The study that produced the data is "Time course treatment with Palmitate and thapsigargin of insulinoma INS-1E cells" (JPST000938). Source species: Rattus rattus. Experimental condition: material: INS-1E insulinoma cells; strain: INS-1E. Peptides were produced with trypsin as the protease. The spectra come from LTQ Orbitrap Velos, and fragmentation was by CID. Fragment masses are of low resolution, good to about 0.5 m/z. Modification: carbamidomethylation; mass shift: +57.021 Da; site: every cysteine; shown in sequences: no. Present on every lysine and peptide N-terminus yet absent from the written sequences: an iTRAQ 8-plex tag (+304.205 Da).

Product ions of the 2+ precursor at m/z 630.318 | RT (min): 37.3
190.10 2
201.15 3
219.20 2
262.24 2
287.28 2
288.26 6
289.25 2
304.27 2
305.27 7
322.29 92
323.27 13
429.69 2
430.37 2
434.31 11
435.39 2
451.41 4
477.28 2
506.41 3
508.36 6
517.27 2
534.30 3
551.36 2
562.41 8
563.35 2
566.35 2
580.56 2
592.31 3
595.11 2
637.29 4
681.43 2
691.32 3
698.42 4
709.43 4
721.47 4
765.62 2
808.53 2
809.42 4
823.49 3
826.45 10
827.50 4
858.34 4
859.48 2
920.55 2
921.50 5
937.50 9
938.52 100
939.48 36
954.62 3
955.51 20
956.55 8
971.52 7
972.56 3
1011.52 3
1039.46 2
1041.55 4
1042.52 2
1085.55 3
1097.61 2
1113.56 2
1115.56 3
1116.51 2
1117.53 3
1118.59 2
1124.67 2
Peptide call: EQFNDFR (confidence 99%)
Matched intensity: 64%
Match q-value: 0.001
Peaks accounted for:
mz,ion
304.27,y2-18
305.27,y2-17
322.29,y2
434.31,b1
435.39,b1 M+1
562.41,b2
563.35,b2 M+1
698.42,y5
709.43,b3
808.53,y6-18
809.42,y6-17
823.49,b4
826.45,y6
827.50,y6 M+1
921.50,b5-17
938.52,b5
939.48,b5 M+1
1085.55,b6